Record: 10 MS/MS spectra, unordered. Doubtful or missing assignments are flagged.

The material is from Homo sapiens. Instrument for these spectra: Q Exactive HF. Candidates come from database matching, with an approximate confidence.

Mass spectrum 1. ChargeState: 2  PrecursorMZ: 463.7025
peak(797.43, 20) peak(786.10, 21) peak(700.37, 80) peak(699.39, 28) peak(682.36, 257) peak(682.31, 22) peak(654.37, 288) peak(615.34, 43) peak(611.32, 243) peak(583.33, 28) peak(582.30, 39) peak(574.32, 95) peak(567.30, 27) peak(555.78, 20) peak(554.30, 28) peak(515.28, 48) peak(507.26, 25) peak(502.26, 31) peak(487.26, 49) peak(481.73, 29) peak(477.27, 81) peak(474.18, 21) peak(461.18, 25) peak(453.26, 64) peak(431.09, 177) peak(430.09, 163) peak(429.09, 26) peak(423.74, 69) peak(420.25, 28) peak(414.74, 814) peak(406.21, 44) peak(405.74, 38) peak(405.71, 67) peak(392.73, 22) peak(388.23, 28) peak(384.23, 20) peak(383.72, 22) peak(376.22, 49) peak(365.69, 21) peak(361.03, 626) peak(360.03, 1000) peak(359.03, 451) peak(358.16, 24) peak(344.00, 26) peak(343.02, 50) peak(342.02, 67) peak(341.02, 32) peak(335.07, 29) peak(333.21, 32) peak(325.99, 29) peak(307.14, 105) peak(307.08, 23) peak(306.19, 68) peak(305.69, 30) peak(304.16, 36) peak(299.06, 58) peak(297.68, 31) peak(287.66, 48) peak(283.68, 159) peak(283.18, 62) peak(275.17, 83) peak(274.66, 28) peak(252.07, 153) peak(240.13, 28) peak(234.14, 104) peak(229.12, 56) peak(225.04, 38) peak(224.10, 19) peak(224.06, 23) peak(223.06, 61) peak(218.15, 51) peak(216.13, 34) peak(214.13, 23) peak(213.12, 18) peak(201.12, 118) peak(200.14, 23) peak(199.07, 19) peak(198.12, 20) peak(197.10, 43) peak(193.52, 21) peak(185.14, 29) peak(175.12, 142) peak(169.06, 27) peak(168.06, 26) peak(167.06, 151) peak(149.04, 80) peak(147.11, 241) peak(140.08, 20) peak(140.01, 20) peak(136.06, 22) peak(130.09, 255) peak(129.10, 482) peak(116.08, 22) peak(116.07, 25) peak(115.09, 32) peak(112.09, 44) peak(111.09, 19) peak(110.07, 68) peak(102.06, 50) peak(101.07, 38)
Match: unknown

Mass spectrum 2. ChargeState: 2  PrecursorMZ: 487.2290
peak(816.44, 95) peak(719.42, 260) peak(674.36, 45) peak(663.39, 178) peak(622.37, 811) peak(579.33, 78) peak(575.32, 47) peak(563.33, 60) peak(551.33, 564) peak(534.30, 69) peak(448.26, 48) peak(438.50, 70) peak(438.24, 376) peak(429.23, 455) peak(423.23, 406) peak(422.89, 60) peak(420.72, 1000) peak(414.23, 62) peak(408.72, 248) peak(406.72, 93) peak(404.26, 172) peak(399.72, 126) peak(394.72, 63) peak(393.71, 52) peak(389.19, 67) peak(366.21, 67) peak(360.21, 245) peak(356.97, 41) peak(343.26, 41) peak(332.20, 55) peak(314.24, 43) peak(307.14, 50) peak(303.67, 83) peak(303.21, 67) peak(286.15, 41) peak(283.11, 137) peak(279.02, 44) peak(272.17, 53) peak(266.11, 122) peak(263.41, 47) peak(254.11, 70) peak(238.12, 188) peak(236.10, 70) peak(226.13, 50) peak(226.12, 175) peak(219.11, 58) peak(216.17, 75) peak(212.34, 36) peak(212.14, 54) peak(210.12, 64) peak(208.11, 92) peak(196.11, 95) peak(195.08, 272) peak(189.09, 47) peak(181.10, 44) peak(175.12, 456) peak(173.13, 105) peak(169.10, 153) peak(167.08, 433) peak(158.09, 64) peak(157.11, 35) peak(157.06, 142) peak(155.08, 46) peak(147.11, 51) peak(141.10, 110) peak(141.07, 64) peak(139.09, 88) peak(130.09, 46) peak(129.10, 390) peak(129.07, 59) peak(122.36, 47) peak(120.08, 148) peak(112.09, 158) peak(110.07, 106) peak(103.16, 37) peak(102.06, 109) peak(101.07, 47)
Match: SS[+79.9663]PAFTKR
Assignment confidence: 90%
Alternative assignments: S[+79.9663]SPAFTKR - 5%
Labelled peaks, assuming the first:
- 112.09: Imm-R-NH3
- 120.08: Imm-F
- 157.06: b2-H3PO4
- 157.11: y1-H2O
- 158.09: y1-NH3
- 175.12: y1
- 254.11: b3-H3PO4
- 303.21: y2
- 360.21: y6 2+
- 394.72: y7-H3PO4 2+
- 404.26: y3
- 438.24: precursor-H3PO4 2+
- 448.26: int. AFTK
- 534.30: y4-NH3
- 551.33: y4
- 622.37: y5
- 719.42: y6

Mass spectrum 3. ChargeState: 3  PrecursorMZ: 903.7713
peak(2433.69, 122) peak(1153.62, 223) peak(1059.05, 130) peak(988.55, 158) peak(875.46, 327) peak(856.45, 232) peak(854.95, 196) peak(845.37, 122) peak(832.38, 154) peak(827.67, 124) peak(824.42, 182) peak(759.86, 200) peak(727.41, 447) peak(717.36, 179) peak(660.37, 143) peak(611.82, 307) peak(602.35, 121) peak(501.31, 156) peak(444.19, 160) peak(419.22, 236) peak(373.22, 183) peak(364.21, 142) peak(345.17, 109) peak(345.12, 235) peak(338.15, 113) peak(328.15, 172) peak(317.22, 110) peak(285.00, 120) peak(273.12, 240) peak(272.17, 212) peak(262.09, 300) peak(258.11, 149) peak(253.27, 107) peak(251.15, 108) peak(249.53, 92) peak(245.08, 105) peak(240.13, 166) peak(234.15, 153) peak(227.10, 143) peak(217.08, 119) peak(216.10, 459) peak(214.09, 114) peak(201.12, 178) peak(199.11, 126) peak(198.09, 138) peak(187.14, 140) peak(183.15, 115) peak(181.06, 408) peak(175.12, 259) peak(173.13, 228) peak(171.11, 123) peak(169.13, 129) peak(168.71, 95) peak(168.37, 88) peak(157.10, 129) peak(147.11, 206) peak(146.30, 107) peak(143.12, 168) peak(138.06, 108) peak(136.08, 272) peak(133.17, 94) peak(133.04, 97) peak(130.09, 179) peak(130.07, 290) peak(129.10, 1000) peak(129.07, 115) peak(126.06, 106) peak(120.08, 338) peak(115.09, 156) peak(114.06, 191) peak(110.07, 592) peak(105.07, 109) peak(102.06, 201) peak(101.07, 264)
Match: unknown

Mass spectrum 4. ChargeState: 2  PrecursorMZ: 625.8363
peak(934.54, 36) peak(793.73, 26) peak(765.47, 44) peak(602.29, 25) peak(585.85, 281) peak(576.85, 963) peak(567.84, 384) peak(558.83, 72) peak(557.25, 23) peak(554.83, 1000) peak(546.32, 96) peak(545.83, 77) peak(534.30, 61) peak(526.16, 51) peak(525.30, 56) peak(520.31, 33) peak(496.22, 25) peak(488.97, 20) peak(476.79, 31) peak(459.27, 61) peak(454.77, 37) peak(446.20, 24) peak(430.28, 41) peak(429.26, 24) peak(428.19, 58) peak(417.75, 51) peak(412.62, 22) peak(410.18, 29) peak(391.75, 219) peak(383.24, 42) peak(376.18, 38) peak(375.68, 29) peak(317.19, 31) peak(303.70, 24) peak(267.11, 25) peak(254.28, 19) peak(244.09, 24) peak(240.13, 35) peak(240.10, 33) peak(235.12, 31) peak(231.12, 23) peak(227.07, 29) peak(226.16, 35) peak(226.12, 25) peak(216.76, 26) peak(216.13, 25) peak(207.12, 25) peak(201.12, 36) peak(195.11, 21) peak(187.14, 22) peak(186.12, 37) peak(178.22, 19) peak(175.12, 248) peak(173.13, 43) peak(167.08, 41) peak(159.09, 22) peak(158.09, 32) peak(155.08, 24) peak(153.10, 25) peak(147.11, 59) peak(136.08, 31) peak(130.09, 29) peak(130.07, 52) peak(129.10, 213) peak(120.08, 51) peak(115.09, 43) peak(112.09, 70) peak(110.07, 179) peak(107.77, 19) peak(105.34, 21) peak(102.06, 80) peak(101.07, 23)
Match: LSTS[+79.9663]PVRLAAR
Assignment confidence: 80%
Alternative assignments: LST[+79.9663]SPVRLAAR - 15%
Labelled peaks, assuming the first:
- 112.09: Imm-R-NH3
- 158.09: y1-NH3
- 173.13: a2
- 175.12: y1
- 201.12: b2
- 317.19: y3
- 383.24: y7-NH3 2+
- 391.75: y7 2+
- 430.28: y4
- 476.79: y9-H3PO4 2+
- 520.31: y10-H3PO4 2+
- 576.85: precursor-H3PO4 2+
- 765.47: y7-NH3

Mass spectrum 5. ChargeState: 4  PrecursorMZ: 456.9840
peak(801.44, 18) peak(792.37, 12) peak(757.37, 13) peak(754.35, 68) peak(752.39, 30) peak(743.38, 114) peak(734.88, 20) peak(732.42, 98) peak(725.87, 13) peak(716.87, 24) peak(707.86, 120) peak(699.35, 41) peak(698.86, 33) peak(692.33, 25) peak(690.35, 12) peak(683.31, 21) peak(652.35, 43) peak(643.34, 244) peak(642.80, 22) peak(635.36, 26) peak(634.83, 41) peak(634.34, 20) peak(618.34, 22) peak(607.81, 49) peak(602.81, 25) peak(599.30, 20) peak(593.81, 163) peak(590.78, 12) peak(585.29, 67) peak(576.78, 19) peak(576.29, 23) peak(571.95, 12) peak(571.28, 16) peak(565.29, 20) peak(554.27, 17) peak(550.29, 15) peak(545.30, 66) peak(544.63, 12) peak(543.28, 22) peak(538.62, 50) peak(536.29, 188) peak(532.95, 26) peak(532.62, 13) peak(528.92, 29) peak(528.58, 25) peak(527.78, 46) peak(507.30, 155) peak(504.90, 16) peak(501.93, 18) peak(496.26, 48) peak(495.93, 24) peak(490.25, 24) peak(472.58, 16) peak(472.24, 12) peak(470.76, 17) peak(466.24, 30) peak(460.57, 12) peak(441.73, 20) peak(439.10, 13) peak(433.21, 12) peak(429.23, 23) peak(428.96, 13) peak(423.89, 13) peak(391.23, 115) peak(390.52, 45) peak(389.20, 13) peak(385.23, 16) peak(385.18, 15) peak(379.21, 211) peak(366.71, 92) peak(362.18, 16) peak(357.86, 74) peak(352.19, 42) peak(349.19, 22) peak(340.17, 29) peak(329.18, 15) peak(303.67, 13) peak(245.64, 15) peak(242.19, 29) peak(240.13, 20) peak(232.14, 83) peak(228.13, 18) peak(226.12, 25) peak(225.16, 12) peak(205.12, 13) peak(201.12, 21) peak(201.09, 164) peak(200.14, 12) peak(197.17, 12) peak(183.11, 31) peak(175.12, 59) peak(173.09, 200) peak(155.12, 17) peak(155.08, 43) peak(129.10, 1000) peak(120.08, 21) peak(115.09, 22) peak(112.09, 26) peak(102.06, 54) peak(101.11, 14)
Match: LKAEVDNRS[+79.9663]PQKFGR
Assignment confidence: 99%
Labelled peaks:
- 101.11: Imm-K
- 102.06: Imm-E
- 112.09: Imm-R-NH3
- 120.08: Imm-F
- 175.12: y1
- 225.16: b2-NH3
- 232.14: y2
- 242.19: b2
- 245.64: y4-NH3 2+
- 329.18: int. KAE
- 362.18: y3-NH3
- 366.71: y6 2+
- 379.21: y3
- 390.52: y9 3+
- 504.90: y12 3+
- 507.30: y4
- 528.58: y13 3+
- 528.92: y13 3+ isotope
- 536.29: y9-H3PO4 2+
- 571.28: y14 3+
- 593.81: y10-H3PO4 2+
- 618.34: y5-NH3
- 635.36: y5
- 642.80: y10 2+
- 643.34: y11-H3PO4 2+
- 692.33: y11 2+
- 707.86: y12-H3PO4 2+
- 732.42: y6
- 743.38: y13-H3PO4 2+
- 752.39: b7-H2O
- 792.37: y13 2+
- 801.44: y7-H3PO4

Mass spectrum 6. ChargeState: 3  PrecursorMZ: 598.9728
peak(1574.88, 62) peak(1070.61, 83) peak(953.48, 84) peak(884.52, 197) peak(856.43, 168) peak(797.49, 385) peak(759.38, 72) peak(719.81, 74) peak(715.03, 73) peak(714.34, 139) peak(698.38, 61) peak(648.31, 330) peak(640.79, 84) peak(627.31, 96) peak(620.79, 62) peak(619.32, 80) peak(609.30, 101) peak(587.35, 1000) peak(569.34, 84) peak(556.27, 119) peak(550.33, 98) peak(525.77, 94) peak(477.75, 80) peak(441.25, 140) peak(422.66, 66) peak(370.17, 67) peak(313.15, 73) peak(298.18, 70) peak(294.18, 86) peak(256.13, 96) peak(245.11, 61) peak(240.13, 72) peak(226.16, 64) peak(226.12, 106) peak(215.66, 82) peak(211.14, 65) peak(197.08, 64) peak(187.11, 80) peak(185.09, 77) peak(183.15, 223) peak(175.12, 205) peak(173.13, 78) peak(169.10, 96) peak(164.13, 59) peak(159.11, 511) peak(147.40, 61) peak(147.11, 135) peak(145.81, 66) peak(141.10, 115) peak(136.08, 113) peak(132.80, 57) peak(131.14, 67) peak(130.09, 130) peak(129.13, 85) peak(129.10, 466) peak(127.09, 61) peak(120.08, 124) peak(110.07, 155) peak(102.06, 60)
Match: SVS[+79.9663]SNVASVSPIPAGSKK
Assignment confidence: 40%
Alternative assignments: S[+79.9663]VSSNVASVSPIPAGSKK - 35%; SVSS[+79.9663]NVASVSPIPAGSKK - 20%
Labelled peaks, assuming the first:
- 129.10: y1-H2O
- 130.09: y1-NH3
- 147.11: y1
- 159.11: a2
- 169.10: b2-H2O
- 183.15: int. PI-CO
- 185.09: int. SP
- 187.11: b2
- 211.14: int. PI
- 226.12: int. PAG
- 256.13: b3-H3PO4
- 294.18: y6 2+
- 298.18: int. SPI
- 313.15: int. PAGS
- 441.25: int. PAGSK
- 556.27: b6-H3PO4
- 569.34: y6-H2O
- 587.35: y6
- 627.31: b7-H3PO4
- 714.34: b8-H3PO4
- 797.49: y8
- 884.52: y9
- 1070.61: y11

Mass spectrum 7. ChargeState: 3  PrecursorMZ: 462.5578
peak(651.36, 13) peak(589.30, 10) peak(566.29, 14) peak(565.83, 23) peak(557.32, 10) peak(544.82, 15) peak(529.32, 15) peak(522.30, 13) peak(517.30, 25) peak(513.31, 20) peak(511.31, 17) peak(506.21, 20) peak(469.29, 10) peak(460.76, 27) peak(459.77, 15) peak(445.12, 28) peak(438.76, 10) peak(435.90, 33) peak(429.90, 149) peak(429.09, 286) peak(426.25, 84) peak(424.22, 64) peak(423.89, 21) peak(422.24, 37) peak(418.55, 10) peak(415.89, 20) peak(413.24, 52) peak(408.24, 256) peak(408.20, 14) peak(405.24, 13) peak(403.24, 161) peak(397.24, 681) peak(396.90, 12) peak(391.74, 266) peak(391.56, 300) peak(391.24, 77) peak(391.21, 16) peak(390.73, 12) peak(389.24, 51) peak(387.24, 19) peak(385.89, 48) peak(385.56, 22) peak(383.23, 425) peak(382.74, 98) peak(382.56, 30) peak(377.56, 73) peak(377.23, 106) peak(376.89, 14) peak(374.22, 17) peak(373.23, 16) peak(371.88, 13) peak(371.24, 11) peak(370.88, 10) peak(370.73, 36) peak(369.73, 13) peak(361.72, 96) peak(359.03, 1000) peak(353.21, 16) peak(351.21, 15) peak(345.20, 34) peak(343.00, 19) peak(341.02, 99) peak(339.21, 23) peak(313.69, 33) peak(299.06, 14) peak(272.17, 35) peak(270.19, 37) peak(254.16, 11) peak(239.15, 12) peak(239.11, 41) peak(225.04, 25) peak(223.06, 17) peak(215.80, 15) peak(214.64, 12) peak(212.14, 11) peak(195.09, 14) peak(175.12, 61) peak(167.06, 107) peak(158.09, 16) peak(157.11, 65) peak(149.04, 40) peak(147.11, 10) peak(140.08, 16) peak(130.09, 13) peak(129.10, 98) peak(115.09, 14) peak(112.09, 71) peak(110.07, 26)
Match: RLS[+79.9663]S[+79.9663]PRTRPR
Assignment confidence: 90%
Alternative assignments: RLSS[+79.9663]PRT[+79.9663]RPR - 5%
Labelled peaks, assuming the first:
- 112.09: Imm-R-NH3
- 157.11: y1-H2O
- 158.09: y1-NH3
- 175.12: y1
- 214.64: y3 2+
- 254.16: y2-H2O
- 270.19: b2
- 272.17: y2
- 339.21: b3-H3PO4
- 382.74: y6-H2O 2+
- 383.23: y6-NH3 2+
- 391.74: y6 2+
- 426.25: y7-H3PO4 2+
- 429.90: precursor-H3PO4 3+
- 506.21: b4-H3PO4
- 511.31: y4-H2O
- 529.32: y4
- 566.29: y9-H3PO4 2+

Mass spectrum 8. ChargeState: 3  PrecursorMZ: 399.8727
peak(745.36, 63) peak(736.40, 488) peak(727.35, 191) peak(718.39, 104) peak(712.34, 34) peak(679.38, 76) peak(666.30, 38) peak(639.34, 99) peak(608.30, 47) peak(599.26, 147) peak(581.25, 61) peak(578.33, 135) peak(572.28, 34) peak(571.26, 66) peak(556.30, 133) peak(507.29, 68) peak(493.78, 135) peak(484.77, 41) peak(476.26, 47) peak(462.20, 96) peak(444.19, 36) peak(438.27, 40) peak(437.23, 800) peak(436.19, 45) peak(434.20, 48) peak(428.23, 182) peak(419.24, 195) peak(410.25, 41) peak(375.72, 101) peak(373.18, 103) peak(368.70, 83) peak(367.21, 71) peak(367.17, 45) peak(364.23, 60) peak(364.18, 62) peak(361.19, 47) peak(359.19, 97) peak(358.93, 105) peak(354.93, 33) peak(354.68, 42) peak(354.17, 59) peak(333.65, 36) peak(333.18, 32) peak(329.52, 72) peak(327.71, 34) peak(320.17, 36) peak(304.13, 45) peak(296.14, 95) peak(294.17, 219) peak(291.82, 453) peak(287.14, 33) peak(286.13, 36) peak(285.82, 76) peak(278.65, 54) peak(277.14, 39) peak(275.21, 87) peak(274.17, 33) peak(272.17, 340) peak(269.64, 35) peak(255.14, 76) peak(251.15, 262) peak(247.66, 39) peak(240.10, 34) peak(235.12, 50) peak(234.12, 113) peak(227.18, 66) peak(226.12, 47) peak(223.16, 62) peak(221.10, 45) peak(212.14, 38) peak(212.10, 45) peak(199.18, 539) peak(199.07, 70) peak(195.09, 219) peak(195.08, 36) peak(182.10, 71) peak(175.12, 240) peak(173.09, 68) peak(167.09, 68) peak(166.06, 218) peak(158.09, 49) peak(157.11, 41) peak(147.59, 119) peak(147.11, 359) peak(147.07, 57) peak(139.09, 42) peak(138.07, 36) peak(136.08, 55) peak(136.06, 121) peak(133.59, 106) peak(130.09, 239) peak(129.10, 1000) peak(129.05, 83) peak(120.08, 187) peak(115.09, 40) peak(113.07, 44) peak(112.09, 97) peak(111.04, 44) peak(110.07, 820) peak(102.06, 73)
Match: IIHGTAS[+79.9663]YKK
Assignment confidence: 90%
Alternative assignments: IIHGT[+79.9663]ASYKK - 10%
Labelled peaks, assuming the first:
- 110.07: Imm-H
- 129.10: y1-H2O
- 130.09: y1-NH3
- 136.08: Imm-Y
- 147.11: y1
- 199.18: a2
- 227.18: b2
- 275.21: y2
- 296.14: int. HGT
- 364.23: b3
- 367.17: int. HGTA
- 367.21: precursor-H3PO4 3+
- 368.70: y7-H3PO4 2+
- 437.23: y8-H3PO4 2+
- 438.27: y3
- 493.78: y9-H3PO4 2+
- 507.29: y4-H3PO4
- 578.33: y5-H3PO4
- 679.38: y6-H3PO4
- 736.40: y7-H3PO4

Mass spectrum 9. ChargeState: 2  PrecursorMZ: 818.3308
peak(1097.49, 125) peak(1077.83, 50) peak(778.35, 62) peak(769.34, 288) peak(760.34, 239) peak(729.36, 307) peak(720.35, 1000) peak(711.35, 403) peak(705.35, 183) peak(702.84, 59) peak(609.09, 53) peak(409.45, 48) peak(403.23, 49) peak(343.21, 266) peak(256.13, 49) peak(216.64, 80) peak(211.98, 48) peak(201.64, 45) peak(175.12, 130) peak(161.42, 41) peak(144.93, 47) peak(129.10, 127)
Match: none found

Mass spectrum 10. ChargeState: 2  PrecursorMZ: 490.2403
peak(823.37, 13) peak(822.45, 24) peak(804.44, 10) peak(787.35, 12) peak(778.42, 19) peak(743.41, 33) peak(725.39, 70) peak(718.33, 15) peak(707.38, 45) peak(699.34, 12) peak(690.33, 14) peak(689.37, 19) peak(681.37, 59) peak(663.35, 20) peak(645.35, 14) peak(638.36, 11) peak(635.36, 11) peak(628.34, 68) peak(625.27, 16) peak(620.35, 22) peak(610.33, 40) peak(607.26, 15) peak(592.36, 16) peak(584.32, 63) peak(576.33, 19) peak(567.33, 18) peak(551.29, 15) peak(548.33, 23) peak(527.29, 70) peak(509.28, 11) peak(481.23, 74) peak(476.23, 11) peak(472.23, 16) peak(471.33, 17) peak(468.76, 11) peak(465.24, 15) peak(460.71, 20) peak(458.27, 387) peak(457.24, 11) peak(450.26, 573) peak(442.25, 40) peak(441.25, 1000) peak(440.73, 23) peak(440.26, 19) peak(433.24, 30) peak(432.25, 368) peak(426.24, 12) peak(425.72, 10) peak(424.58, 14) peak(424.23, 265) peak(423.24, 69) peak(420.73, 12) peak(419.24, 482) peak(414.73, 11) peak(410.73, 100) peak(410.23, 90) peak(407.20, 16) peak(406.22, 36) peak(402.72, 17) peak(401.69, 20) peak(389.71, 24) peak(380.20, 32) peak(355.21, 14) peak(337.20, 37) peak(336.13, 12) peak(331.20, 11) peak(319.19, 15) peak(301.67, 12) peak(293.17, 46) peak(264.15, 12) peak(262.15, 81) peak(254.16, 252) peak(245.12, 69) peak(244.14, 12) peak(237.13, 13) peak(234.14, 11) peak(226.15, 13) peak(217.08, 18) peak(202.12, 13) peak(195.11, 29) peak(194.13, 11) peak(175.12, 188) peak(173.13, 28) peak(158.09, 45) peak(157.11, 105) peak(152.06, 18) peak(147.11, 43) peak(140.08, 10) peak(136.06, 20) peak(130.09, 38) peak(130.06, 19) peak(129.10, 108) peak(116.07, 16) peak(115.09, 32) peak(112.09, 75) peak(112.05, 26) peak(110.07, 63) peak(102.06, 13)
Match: AS[+79.9663]LTKHSR
Assignment confidence: 80%
Labelled peaks:
- 110.07: Imm-H
- 112.09: Imm-R-NH3
- 157.11: y1-H2O
- 158.09: y1-NH3
- 175.12: y1
- 244.14: y2-H2O
- 245.12: y2-NH3
- 262.15: y2
- 264.15: y4 2+
- 355.21: b4-H3PO4
- 441.25: precursor-H3PO4 2+
- 481.23: precursor-H2O 2+
- 509.28: y4-H2O
- 527.29: y4
- 610.33: y5-H2O
- 620.35: b6-H3PO4
- 628.34: y5
- 690.33: a6
- 707.38: b7-H3PO4
- 718.33: b6
- 787.35: b7-H2O